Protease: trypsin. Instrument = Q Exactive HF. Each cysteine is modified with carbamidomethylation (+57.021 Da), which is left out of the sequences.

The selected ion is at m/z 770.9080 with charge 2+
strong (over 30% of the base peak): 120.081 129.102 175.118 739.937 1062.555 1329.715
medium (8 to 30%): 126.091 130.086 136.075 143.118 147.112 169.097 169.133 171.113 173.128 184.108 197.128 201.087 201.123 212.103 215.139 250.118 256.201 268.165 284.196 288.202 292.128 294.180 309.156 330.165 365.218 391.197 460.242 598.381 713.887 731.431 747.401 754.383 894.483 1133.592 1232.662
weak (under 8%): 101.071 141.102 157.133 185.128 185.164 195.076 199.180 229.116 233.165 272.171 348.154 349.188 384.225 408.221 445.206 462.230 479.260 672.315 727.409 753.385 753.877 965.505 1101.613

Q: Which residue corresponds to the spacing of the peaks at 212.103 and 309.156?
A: The distance between the peaks is 97.053, which fits the residue mass of proline (P), 97.053.

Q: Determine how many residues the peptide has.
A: Peptide length = 15 residues.

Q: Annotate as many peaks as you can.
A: 175.118 = y(1), 288.202 = y(2), 747.401 = y(7), 965.505 = y(9), 1062.555 = y(10), 1133.592 = y(11), 1232.662 = y(12), 1329.715 = y(13), 713.887 = y(14)^2+, 212.103 = b(2), 309.156 = b(3), 408.221 = b(4), 479.260 = b(5), 195.076 = b(2)-NH3, 292.128 = b(3)-NH3, 391.197 = b(4)-NH3, 462.230 = b(5)-NH3, 184.108 = a(2), 141.102 = internal AP-CO, 143.118 = internal VA-CO, 169.097 = internal AP, 169.133 = internal PV-CO, 171.113 = internal VA, 197.128 = internal PV, 201.087 = internal AE, 268.165 = internal PVA, 294.180 = internal PPV, 365.218 = internal PPVA, 120.081 = imm. F

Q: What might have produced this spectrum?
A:
  NPPVAPAFTASAELR, 99%

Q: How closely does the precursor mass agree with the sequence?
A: The m/z should be 770.9095 in theory, so the error is -2.0 ppm.

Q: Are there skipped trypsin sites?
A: None present.

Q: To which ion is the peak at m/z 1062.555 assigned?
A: Peak at m/z 1062.555, assigned y(10): the last 10 residues (PAFTASAELR), charge 1+.